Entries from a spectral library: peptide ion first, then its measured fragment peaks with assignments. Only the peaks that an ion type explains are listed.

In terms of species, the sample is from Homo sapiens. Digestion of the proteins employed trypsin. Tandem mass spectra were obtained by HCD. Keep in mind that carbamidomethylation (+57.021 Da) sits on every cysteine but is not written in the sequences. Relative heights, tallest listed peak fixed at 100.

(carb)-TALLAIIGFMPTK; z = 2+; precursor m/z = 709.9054
'329.181': 100 <b3>
'345.211': 95 <y3>
'442.265': 68 <b4>
'513.303': 65 <b5>
'198.087': 61 <b2-H2O>
'977.552': 48 <y9>
'120.081': 47 <imm F>
'680.334': 44 <y6>
'129.102': 43 <y1-H2O>
'793.416': 39 <y7>
'216.097': 33 <b2>
'147.113': 24 <y1>
'476.251': 24 <y4>
'301.185': 22 <a3>
'1090.627': 17 <y10>
'906.507': 12 <y8>
'248.160': 11 <y2>
'227.174': 10 <int(LL)>
'130.086': 9 <y1-NH3>
'327.201': 9 <y3-H2O>
'626.386': 8 <b6>
'199.180': 8 <int(LL-CO)>
'623.321': 8 <y5>
'171.113': 7 <int(IG)>
'185.129': 6 <int(AL)>
'199.107': 6 <int(PT)>
'157.134': 6 <int(AL-CO)>
'298.213': 6 <int(ALL)>
Probability: 0.99

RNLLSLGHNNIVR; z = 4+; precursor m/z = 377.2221
'384.236': 100 <b3>
'356.241': 58 <a3>
'271.151': 43 <b2>
'615.358': 41 <y5>
'505.281': 35 <y9 2+>
'405.223': 34 <y7 2+>
'173.129': 32 <int(LS-CO)>
'809.438': 29 <y7>
'110.072': 25 <imm H>
'175.119': 17 <y1>
'274.187': 12 <y2>
'501.315': 12 <y4>
'195.088': 12 <int(GH)>
'461.765': 10 <y8 2+>
'497.325': 7 <b4>
'752.417': 7 <y6>
'201.123': 7 <int(LS)>
'367.209': 6 <b3-NH3>
'167.093': 6 <int(GH-CO)>
'598.330': 5 <y5-NH3>
'469.325': 5 <a4>
'496.771': 5 <y9-NH3 2+>
'243.156': 4 <a2>
'254.125': 4 <b2-NH3>
'396.709': 4 <y7-NH3 2+>
'584.353': 3 <b5>
'387.271': 3 <y3>
'229.092': 3 <int(NN)>
'157.109': 3 <y1-H2O>
'453.254': 2 <y8-NH3 2+>
'342.177': 2 <int(NNI)>
'309.130': 2 <int(GHN)>
'257.161': 2 <y2-NH3>
'496.277': 2 <y9-H2O 2+>
Probability: 0.99

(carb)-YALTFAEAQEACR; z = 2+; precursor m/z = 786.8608
'278.114': 100 <b2>
'934.406': 61 <y8>
'207.077': 53 <b1>
'1081.474': 50 <y9>
'734.325': 45 <y6>
'179.082': 44 <a1>
'1182.521': 44 <y10>
'863.367': 36 <y7>
'474.235': 31 <b4-H2O>
'175.119': 30 <y1>
'136.076': 25 <imm Y>
'406.186': 19 <y3>
'391.198': 19 <b3>
'268.166': 16 <int(ALT-H2O)>
'663.289': 16 <y5>
'492.246': 14 <b4>
'1295.607': 11 <y11>
'535.229': 11 <y4>
'215.139': 10 <int(LT)>
'335.150': 10 <y2>
'120.081': 10 <imm F>
'286.176': 9 <int(ALT)>
'1366.652': 8 <y12>
'197.128': 7 <int(LT-H2O)>
'621.304': 7 <b5-H2O>
'318.124': 7 <y2-NH3>
'845.351': 6 <y7-H2O>
'187.144': 5 <int(LT-CO)>
'158.093': 5 <y1-NH3>
Probability: 0.99